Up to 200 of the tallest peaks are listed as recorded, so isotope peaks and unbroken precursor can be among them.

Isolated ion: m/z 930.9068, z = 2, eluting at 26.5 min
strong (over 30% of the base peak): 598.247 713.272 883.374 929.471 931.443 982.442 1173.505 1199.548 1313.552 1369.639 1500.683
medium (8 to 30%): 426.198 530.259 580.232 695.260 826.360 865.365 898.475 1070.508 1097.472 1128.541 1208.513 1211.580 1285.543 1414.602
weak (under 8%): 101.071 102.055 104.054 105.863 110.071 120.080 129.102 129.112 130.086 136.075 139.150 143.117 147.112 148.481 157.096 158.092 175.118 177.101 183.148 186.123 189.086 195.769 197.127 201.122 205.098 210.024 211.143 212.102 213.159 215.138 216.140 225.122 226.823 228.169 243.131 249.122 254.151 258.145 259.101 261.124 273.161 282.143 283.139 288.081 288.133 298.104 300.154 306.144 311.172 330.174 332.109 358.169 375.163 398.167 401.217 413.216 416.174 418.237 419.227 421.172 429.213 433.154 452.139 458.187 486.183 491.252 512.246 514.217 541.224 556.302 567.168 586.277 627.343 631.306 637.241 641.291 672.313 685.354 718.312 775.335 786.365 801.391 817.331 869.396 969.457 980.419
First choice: EIGFTSEDVGLDGDKC(triox)K
Chance of being right: 0.90
Competing matches: n/a
Modifications: trioxidation on C16
Molecular formula: C76H121N19O33S
Mass error: -5.6 ppm
Matched intensity: 49%
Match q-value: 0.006
Protein match: S-adenosylmethionine synthase (PPAR00522_LOCUS7771, A0A7S0YBR9)
Position in protein: 78-94
Neutral mass: 1859.799 Da
Interpreted peaks: 102.055 = a1, 120.080 = Imm-F, 129.102 = y1-18, 130.086 = y1-17, 147.112 = y1, 157.096 = int. VG, 177.101 = int. GF-28, 189.086 = int. TS, 205.098 = int. GF, 215.138 = a2, 216.140 = a2 13C, 225.122 = b2-18, 243.131 = b2, 249.122 = int. FT, 282.143 = b3-18, 288.081 = int. DGD, 288.133 = int. GFT-18, 298.104 = y2, 300.154 = b3, 306.144 = int. GFT, 332.109 = int. SED, 416.174 = int. DGDK, 419.227 = int. IGFT, 426.198 = y3, 429.213 = b4-18, 433.154 = int. TSED, 452.139 = int. GDKC(triox), 530.259 = b5-18, 541.224 = y4, 580.232 = y5-18, 598.247 = y5, 695.260 = y6-18, 713.272 = y6, 826.360 = y7, 865.365 = y8-18, 883.374 = y8, 982.442 = y9, 1097.472 = y10, 1208.513 = y11-18, 1313.552 = y12, 1414.602 = y13

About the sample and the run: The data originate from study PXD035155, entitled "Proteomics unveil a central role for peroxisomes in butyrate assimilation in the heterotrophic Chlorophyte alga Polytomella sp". The sample derives from Polytomella sp. SAG 198.80. Experimental condition: strain: SAG 198.80; material: cells; medium: HAP medium with acetate (1 gC/L); time: exponential growth phase. Proteins were subjected to digestion with trypsin. The instrument in this experiment was Q Exactive HF.